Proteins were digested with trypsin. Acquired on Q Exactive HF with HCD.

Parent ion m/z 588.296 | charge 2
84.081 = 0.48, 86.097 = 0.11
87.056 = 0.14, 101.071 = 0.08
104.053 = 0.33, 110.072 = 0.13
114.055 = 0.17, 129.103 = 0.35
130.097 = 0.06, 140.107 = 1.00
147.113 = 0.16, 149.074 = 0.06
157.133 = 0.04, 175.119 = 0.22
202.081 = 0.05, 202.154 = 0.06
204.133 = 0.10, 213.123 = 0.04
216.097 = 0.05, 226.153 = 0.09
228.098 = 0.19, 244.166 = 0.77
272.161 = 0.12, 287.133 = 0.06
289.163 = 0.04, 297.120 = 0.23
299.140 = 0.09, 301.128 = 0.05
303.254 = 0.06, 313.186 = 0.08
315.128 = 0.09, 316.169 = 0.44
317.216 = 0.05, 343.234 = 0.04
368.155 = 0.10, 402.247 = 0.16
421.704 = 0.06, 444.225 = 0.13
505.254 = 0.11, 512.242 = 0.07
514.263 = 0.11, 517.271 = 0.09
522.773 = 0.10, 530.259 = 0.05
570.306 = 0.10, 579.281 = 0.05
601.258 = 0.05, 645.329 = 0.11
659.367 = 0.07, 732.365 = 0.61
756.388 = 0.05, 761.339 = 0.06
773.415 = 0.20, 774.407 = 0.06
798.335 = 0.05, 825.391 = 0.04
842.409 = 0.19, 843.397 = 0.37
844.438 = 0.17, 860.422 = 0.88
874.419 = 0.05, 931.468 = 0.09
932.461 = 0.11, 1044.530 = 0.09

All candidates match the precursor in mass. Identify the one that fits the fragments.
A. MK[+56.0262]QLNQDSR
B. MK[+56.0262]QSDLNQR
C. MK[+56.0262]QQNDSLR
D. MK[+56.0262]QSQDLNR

Answer: D
Per candidate, the matched b and y ions number 7 for A, 8 for B, 7 for C and 11 for D.

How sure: 90%
Peak labels: y7 (860.422) | y6 (732.365) | b2 (316.169) | y7-NH3 (843.397) | M immonium (104.053) | y1 (175.119) | y7-H2O (842.409) | y3 (402.247) | N immonium (87.056) | b3 (444.225) | y5 (645.329) | L/I immonium (86.097) | y8-NH3++ (514.263) | y8++ (522.773) | y4 (517.271) | b2-NH3 (299.140) | y8 (1044.530) | Q immonium (101.071) | internal-K[+56.0262]Q (313.186) | y7-H2O++ (421.704) | precursor-H2O++ (579.281) | internal-QS (216.097) | y2 (289.163)